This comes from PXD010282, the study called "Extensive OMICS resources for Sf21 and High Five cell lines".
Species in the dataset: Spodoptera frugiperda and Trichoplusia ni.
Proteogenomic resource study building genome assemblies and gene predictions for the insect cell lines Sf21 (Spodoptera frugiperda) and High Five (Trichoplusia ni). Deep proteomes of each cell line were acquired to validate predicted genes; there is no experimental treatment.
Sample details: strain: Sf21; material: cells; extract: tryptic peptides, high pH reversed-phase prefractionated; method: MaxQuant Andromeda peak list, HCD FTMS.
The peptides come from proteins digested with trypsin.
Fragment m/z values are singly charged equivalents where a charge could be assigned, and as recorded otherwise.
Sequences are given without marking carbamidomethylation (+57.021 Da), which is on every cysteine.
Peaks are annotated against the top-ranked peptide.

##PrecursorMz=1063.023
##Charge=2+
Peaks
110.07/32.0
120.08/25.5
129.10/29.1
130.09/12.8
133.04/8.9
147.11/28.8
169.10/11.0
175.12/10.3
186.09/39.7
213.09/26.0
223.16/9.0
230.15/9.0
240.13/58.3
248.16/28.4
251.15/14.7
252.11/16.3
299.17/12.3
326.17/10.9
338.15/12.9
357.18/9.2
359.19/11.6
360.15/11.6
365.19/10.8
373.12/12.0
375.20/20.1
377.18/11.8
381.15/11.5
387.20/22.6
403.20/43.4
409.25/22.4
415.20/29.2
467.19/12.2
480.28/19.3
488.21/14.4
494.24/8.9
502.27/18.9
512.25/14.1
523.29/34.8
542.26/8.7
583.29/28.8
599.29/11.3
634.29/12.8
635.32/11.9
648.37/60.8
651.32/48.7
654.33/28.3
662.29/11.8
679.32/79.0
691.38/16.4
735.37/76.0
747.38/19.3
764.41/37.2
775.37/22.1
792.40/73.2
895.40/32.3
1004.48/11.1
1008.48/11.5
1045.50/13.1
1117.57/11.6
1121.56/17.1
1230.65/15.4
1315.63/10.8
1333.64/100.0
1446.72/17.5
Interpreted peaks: 1333.64 y11, 679.32 b6, 735.37 y6, 792.40 b7, 651.32 a6, 186.09 b2, 764.41 a7, 523.29 y4, 895.40 y7, 110.07 immonium H, 129.10 y1-H2O, 147.11 y1, 248.16 y2, 213.09 int. PD, 120.08 immonium F, 387.20 int. LLC, 775.37 b7-NH3, 1446.72 y12, 1121.56 y9, 252.11 int. NH, 1230.65 b11, 251.15 int. HL, 488.21 int. PDFQ, 130.09 y1-NH3, 299.17 b3, 373.12 int. CPD, 662.29 b6-NH3, 377.18 int. FQT, 360.15 int. PDF, 1117.57 b10, 359.19 y3-NH3, 1008.48 y8, 381.15 int. ENH, 599.29 int. PDLLC, 1004.48 b9, 326.17 int. LPD, 365.19 int. NHL, 1315.63 y11-H2O, 357.18 int. NIE, 230.15 y2-H2O, 223.16 int. HL-CO, 133.04 immonium C(cam), 494.24 int. IENH, 542.26 b5
First choice: ANIENHLPDLLCPDFQTK
Est. probability: 99%
Backbone bonds with an ion: 12 of 17; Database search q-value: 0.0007; Observed mass: 2124.031 Da; Order not fixed by the main ion series: A1-N2, E4-N5, P8-D9, P13-D14, F15-Q16